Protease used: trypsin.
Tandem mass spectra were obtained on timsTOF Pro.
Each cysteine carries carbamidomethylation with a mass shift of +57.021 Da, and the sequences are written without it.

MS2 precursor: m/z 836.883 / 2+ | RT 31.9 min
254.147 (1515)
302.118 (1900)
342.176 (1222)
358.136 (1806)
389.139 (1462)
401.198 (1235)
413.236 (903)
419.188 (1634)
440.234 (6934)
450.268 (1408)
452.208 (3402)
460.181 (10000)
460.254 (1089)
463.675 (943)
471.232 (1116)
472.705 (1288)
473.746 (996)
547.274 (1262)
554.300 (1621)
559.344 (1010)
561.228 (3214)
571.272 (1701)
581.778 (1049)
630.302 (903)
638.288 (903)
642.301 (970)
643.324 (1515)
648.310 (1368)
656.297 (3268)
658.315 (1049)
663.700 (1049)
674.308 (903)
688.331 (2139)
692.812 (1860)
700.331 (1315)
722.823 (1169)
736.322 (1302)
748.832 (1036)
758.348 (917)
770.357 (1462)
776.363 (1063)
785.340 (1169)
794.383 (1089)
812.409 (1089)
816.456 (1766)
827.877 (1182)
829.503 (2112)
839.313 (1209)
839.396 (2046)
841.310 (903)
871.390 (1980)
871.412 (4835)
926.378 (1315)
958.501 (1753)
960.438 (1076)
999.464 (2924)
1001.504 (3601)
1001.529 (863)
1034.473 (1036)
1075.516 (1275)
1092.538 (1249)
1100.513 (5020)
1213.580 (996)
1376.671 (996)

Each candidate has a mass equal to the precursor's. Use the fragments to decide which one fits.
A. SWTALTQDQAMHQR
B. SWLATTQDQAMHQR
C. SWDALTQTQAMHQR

It is C, SWDALTQTQAMHQR. The number of matched b and y ions is 3 for A, 3 for B and 9 for C.

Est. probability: 99%
Identified fragments: y3 = 440.234 | y4 = 571.272 | y5 = 642.301 | y6 = 770.357 | y7 = 871.412 | y8 = 999.464 | y9 = 1100.513 | y10 = 1213.580 | y12 2+ = 700.331 | b3 = 389.139 | b4 = 460.181 | b6 = 674.308 | b6-H2O = 656.297 | b7-NH3 = 785.340 | precursor-H2O 2+ = 827.877 | internal-DALT = 401.198